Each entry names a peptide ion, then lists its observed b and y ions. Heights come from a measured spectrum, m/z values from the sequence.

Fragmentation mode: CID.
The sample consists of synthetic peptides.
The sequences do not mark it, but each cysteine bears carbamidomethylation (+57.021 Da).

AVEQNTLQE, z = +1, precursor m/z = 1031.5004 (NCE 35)
428.214 | 10 b_4+;
490.251 | 2 y_4+;
542.257 | 17 b_5+;
604.294 | 14 y_5+;
643.305 | 30 b_6+;
732.352 | 16 y_6+;
756.389 | 75 b_7+;
861.395 | 17 y_7+;
884.447 | 100 b_8+

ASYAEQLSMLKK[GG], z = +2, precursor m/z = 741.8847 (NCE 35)
261.156 | 25 y_1+;
322.140 | 5 b_3+;
389.251 | 39 y_2+;
393.177 | 7 b_4+;
417.249 | 2 y_6++;
481.279 | 2 y_7++;
502.335 | 28 y_3+;
522.219 | 9 b_5+;
545.800 | 4 y_8++;
581.318 | 8 y_9++;
611.810 | 6 b_11++;
633.375 | 35 y_4+;
650.278 | 13 b_6+;
662.850 | 28 y_10++;
706.366 | 9 y_11++;
720.407 | 100 y_5+;
763.362 | 19 b_7+;
833.491 | 47 y_6+;
850.394 | 10 b_8+;
961.550 | 27 y_7+;
981.435 | 10 b_9+;
1090.593 | 21 y_8+;
1094.519 | 19 b_10+;
1161.630 | 11 y_9+;
1222.614 | 5 b_11+;
1324.693 | 1 y_10+

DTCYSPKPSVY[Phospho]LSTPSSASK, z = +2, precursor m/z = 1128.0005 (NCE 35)
377.113 | 2 b_3+;
392.214 | 6 y_4+;
479.246 | 1 y_5+;
540.176 | 2 b_4+;
576.299 | 55 y_6+;
610.284 | 5 y_11++;
627.208 | 5 b_5+;
653.800 | 1 y_12++;
677.346 | 7 y_7+;
689.773 | 2 b_11++;
702.326 | 12 y_13++;
724.261 | 2 b_6+;
746.315 | 4 b_12++;
764.378 | 10 y_8+;
766.374 | 9 y_14++;
814.900 | 17 y_15++;
840.355 | 2 b_14++;
852.356 | 4 b_7+;
858.416 | 26 y_16++;
877.463 | 11 y_9+;
932.397 | 3 b_16++;
939.948 | 7 y_17++;
949.408 | 3 b_8+;
1011.432 | 15 b_18++;
1019.963 | 13 y_18++;
1036.440 | 7 b_9+;
1054.948 | 7 b_19++;
1070.487 | 100 y_19++;
1120.492 | 5 y_10+;
1135.509 | 3 b_10+;
1219.561 | 3 y_11+;
1306.593 | 9 y_12+;
1378.538 | 7 b_11+;
1403.645 | 82 y_13+;
1491.623 | 13 b_12+;
1531.740 | 4 y_14+;
1578.655 | 5 b_13+;
1628.793 | 15 y_15+;
1679.702 | 14 b_14+;
1715.825 | 3 y_16+;
1863.787 | 2 b_16+;
1950.819 | 2 b_17+

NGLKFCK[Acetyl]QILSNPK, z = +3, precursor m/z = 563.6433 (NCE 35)
172.072 | 2 b_2+;
244.166 | 9 y_2+;
279.666 | 1 y_5++;
285.156 | 18 b_3+;
336.208 | 5 y_6++;
358.208 | 11 y_3+;
360.679 | 2 b_6++;
400.237 | 11 y_7++;
413.251 | 3 b_4+;
445.241 | 62 y_4+;
485.290 | 13 y_8++;
509.761 | 52 b_8++;
558.325 | 100 y_5+;
622.845 | 29 b_10++;
638.840 | 10 y_10++;
666.361 | 13 b_11++;
671.409 | 54 y_6+;
702.887 | 63 y_11++;
720.350 | 8 b_6+;
723.382 | 10 b_12++;
759.429 | 23 y_12++;
771.909 | 5 b_13++;
787.940 | 13 y_13++;
799.467 | 22 y_7+;
890.455 | 10 b_7+;
969.573 | 2 y_8+;
1018.514 | 6 b_8+

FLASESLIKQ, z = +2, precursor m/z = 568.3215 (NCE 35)
261.160 | 37 b_2+;
275.171 | 51 y_2+;
294.689 | 2 y_5++;
332.197 | 14 b_3+;
359.211 | 24 y_6++;
388.255 | 18 y_3+;
402.727 | 2 y_7++;
419.229 | 7 b_4+;
438.245 | 18 y_8++;
494.787 | 26 y_9++;
501.340 | 14 y_4+;
548.271 | 14 b_5+;
588.372 | 20 y_5+;
635.304 | 6 b_6+;
717.414 | 10 y_6+;
748.388 | 18 b_7+;
804.446 | 33 y_7+;
861.472 | 62 b_8+;
875.483 | 100 y_8+;
988.567 | 4 y_9+;
989.567 | 72 b_9+

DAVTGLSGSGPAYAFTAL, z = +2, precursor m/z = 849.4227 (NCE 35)
286.140 | 10 b_3+;
304.187 | 6 y_3+;
387.187 | 13 b_4+;
444.209 | 6 b_5+;
451.255 | 13 y_4+;
522.292 | 16 y_5+;
557.293 | 68 b_6+;
644.325 | 35 b_7+;
685.356 | 23 y_6+;
701.346 | 16 b_8+;
756.393 | 16 y_7+;
788.378 | 52 b_9+;
910.467 | 39 y_9+;
942.453 | 3 b_11+;
997.499 | 13 y_10+;
1013.490 | 26 b_12+;
1054.520 | 42 y_11+;
1141.552 | 100 y_12+;
1176.553 | 39 b_13+;
1247.590 | 29 b_14+;
1254.636 | 6 y_13+;
1311.658 | 13 y_14+;
1394.659 | 23 b_15+;
1412.706 | 19 y_15+;
1495.706 | 10 b_16+

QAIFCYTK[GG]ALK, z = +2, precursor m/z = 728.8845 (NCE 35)
260.197 | 6 y_2+;
313.187 | 22 b_3+;
331.234 | 15 y_3+;
460.255 | 13 b_4+;
499.260 | 11 y_7++;
563.771 | 14 b_8++;
573.372 | 100 y_4+;
599.290 | 6 b_9++;
620.286 | 5 b_5+;
629.337 | 31 y_9++;
664.855 | 9 y_10++;
674.420 | 35 y_5+;
783.349 | 3 b_6+;
837.483 | 51 y_6+;
884.397 | 5 b_7+;
997.514 | 62 y_7+;
1126.535 | 6 b_8+;
1144.582 | 57 y_8+;
1197.572 | 4 b_9+;
1257.666 | 17 y_9+;
1310.656 | 14 b_10+;
1328.703 | 1 y_10+

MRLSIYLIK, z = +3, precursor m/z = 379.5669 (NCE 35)
147.113 | 10 y_1+;
187.144 | 5 y_3++;
201.120 | 4 b_3++;
244.636 | 11 b_4++;
260.197 | 29 y_2+;
268.676 | 77 y_4++;
288.149 | 7 b_2+;
301.178 | 23 b_5++;
325.218 | 11 y_5++;
368.734 | 36 y_6++;
373.281 | 62 y_3+;
401.233 | 5 b_3+;
425.276 | 6 y_7++;
439.252 | 8 b_7++;
488.265 | 34 b_4+;
495.794 | 3 b_8++;
503.326 | 24 y_8++;
536.344 | 100 y_4+;
601.349 | 43 b_5+;
649.428 | 5 y_5+;
764.412 | 5 b_6+;
877.496 | 1 b_7+

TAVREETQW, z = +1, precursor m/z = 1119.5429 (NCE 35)
333.156 | 1 y_2+;
428.262 | 18 b_4+;
434.203 | 2 y_3+;
557.304 | 20 b_5+;
563.246 | 2 y_4+;
686.347 | 67 b_6+;
787.394 | 22 b_7+;
848.390 | 14 y_6+;
915.453 | 100 b_8+;
947.458 | 22 y_7+;
1018.495 | 9 y_8+

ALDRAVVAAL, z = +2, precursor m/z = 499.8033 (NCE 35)
185.128 | 4 b_2+;
203.139 | 15 y_2+;
274.176 | 13 y_3+;
300.155 | 2 b_3+;
313.685 | 1 b_6++;
363.219 | 4 b_7++;
373.245 | 17 y_4+;
398.737 | 25 b_8++;
407.743 | 4 y_8++;
434.256 | 100 b_9++;
456.257 | 10 b_4+;
464.285 | 8 y_9++;
472.313 | 18 y_5+;
527.294 | 4 b_5+;
543.350 | 2 y_6+;
626.362 | 29 b_6+;
699.451 | 3 y_7+;
725.430 | 40 b_7+;
796.468 | 38 b_8+;
814.478 | 8 y_8+;
867.505 | 29 b_9+

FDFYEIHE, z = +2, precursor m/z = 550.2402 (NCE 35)
263.103 | 35 b_2+;
264.127 | 4 y_4++;
285.119 | 9 y_2+;
398.203 | 14 y_3+;
410.171 | 22 b_3+;
419.193 | 14 y_6++;
476.714 | 3 b_7++;
527.246 | 53 y_4+;
573.234 | 6 b_4+;
690.309 | 53 y_5+;
702.277 | 8 b_5+;
815.361 | 5 b_6+;
837.378 | 100 y_6+;
952.405 | 13 y_7+

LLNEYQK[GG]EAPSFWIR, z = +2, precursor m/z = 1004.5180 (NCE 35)
470.261 | 3 b_4+;
474.282 | 11 y_3+;
503.261 | 2 y_8++;
621.351 | 5 y_4+;
633.324 | 3 b_5+;
708.383 | 5 y_5+;
761.383 | 6 b_6+;
769.891 | 2 y_11++;
805.436 | 100 y_6+;
834.412 | 2 y_12++;
876.473 | 43 y_7+;
891.434 | 16 y_13++;
947.976 | 19 y_14++;
1132.563 | 12 b_8+;
1203.600 | 33 b_9+;
1247.653 | 17 y_9+;
1300.653 | 1 b_10+;
1375.712 | 11 y_10+;
1387.685 | 2 b_11+;
1534.754 | 5 b_12+;
1538.775 | 6 y_11+;
1667.818 | 1 y_12+;
1720.833 | 3 b_13+;
1833.917 | 3 b_14+